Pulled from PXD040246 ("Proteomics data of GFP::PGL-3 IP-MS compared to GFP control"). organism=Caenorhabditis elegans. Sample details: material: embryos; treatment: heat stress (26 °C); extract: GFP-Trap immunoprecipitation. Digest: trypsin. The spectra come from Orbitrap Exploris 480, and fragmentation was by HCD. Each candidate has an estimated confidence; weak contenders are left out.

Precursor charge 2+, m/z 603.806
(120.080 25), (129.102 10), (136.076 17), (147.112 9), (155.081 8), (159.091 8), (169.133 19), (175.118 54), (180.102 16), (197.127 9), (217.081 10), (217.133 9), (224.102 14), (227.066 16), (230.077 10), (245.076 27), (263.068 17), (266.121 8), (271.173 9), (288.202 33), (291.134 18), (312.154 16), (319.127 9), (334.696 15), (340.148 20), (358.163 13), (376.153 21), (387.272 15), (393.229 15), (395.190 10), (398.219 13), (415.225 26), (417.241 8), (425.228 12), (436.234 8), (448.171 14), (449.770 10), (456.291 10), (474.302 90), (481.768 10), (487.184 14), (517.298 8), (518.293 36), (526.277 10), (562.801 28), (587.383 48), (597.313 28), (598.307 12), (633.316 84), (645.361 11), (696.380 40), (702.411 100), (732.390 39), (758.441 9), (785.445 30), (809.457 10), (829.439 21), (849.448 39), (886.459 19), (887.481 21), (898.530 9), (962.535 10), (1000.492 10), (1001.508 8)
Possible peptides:
1. EDLM[Oxidation]DISVIR 99%
Modifications: oxidation on M4
Matched intensity: 48%
Bond coverage: 8 of 9
Residues the ladder does not order: E1-D2
Fragment ions:
(120.080 25) <none>, (129.102 10) <none>, (136.076 17) <none>, (147.112 9) <none>, (155.081 8) <none>, (159.091 8) <none>, (169.133 19) <none>, (175.118 54) <y1>, (180.102 16) <none>, (197.127 9) <none>, (217.081 10) <a2>, (217.133 9) <none>, (224.102 14) <none>, (227.066 16) <b2-H2O>, (230.077 10) <none>, (245.076 27) <b2>, (263.068 17) <internal-M[Oxidation]D>, (266.121 8) <none>, (271.173 9) <y2-NH3>, (288.202 33) <y2>, (291.134 18) <none>, (312.154 16) <none>, (319.127 9) <none>, (334.696 15) <none>, (340.148 20) <b3-H2O>, (358.163 13) <b3>, (376.153 21) <internal-DLM[Oxidation]>, (387.272 15) <y3>, (393.229 15) <y7-CH4SO(2+)>, (395.190 10) <none>, (398.219 13) <none>, (415.225 26) <none>, (417.241 8) <none>, (425.228 12) <y7(2+)>, (436.234 8) <none>, (448.171 14) <none>, (449.770 10) <y8-CH4SO(2+)>, (456.291 10) <y4-H2O>, (474.302 90) <y4>, (481.768 10) <y8(2+)>, (487.184 14) <b4-H2O>, (517.298 8) <none>, (518.293 36) <none>, (526.277 10) <none>, (562.801 28) <none>, (587.383 48) <y5>, (597.313 28) <none>, (598.307 12) <none>, (633.316 84) <none>, (645.361 11) <none>, (696.380 40) <none>, (702.411 100) <y6>, (732.390 39) <none>, (758.441 9) <none>, (785.445 30) <y7-CH4SO>, (809.457 10) <none>, (829.439 21) <none>, (849.448 39) <y7>, (886.459 19) <none>, (887.481 21) <none>, (898.530 9) <y8-CH4SO>, (962.535 10) <y8>, (1000.492 10) <none>, (1001.508 8) <none>